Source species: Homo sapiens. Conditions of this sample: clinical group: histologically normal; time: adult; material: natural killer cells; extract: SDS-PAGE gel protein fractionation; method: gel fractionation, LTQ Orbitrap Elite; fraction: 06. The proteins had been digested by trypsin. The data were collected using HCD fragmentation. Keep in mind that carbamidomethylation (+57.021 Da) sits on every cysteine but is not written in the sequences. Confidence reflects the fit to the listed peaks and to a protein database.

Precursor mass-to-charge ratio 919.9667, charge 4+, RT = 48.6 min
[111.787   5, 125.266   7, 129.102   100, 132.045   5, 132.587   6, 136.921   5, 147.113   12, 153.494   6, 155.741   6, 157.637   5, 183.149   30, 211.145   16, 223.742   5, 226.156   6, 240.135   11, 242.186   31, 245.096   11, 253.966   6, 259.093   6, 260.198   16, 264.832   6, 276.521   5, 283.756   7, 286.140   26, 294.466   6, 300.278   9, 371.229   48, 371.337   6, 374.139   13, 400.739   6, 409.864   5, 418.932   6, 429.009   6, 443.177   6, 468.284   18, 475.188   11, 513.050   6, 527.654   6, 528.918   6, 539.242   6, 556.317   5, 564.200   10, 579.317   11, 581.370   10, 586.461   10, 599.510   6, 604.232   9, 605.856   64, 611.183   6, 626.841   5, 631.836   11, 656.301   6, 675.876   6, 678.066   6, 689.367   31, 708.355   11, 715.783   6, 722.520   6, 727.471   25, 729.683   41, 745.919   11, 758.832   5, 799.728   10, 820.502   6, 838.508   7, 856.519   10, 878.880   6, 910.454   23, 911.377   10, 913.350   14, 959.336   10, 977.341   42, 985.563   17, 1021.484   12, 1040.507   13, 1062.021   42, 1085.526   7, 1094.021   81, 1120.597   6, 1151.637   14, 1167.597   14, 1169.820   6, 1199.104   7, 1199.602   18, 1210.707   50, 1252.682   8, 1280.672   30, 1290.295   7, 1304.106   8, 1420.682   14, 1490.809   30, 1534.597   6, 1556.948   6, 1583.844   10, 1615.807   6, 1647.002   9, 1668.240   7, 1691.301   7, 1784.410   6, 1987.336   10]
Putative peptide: IKEPIKEPSEEPLPM[Oxidation]ETEEEDPKEEPIKEIK, probability 99%
Mods: oxidation on M15
Monoisotopic mass: 3675.8329 Da
Precursor mass error: +1.3 ppm
Explained intensity: 63%
From protein: Transcription elongation regulator 1 (TCERG1, O14776)
Species: Homo sapiens
Precursor neutral mass: 3675.838 Da
Order not shown by the fragments: I1-K2, K6-E7, P8-E10, P14-E18, E19-D21, P22-K23, P26-E29
Fragment matches: 129.102 y1-H2O+ | 1094.021 y18++ | 605.856 y10++ | 1210.707 y10+ | 371.229 b3+ | 1062.021 y18-CH4SO++ | 729.683 y18+++ | 242.186 b2+ | 689.367 b12++ | 1490.809 b13+ | 1280.672 b11+ | 183.149 internal PI-CO | 727.471 y6+ | 1199.602 y20++ M+1 | 468.284 b4+ | 985.563 y8+ | 211.145 internal PI | 260.198 y2+ | 1151.637 b10+ | 374.139 internal PM[Oxidation]E | 147.113 y1+ | 631.836 b11-H2O++ | 475.188 internal PM[Oxidation]ET | 745.919 b13++ | 245.096 internal PM[Oxidation] | 856.519 y7+ | 581.370 b5+ | 799.728 y20+++ | 1583.844 y13+ | 604.232 internal PM[Oxidation]ETE | 1252.682 a11+ | 1199.104 y20++ | 1085.526 y18-NH3++ | 838.508 b7+ | 259.093 internal EE | 820.502 b7-H2O+ | 443.177 internal EPSE | 226.156 internal PK